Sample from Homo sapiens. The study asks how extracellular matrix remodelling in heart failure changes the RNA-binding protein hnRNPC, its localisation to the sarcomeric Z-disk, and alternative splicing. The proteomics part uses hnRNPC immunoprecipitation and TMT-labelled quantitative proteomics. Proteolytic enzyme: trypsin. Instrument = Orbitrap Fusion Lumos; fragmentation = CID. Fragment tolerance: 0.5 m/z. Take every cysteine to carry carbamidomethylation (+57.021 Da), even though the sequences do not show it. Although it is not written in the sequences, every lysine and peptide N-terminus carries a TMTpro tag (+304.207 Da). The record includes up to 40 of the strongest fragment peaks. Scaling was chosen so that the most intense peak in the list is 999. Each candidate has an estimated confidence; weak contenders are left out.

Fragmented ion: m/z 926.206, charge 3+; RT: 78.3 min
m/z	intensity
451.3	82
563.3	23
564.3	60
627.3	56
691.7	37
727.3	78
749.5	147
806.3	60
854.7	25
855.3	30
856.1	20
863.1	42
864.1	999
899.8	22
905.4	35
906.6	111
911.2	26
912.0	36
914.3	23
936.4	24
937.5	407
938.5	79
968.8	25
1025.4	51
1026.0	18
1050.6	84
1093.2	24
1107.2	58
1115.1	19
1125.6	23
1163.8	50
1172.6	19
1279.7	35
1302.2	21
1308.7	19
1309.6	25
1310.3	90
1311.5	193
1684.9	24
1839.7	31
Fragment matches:
ion	m/z
y1	451.3
y2	564.3
y3	727.3
y5	937.5
y6	1050.6
y8	1279.7
y12^2+	899.8
b4	1125.6
b4^2+	563.3
b5^2+	627.3
b7^2+	749.5
b8^2+	806.3
b9^2+	864.1
b11^2+	968.8
b12^2+	1025.4
b13^2+	1107.2
y5 M+1	938.5
Top hit: QKLFQEDNDIPLYLK
Confidence: 0.99
Formula: C110[13C]21H209N23[15N]6O35 | Observed mass: 2775.596 Da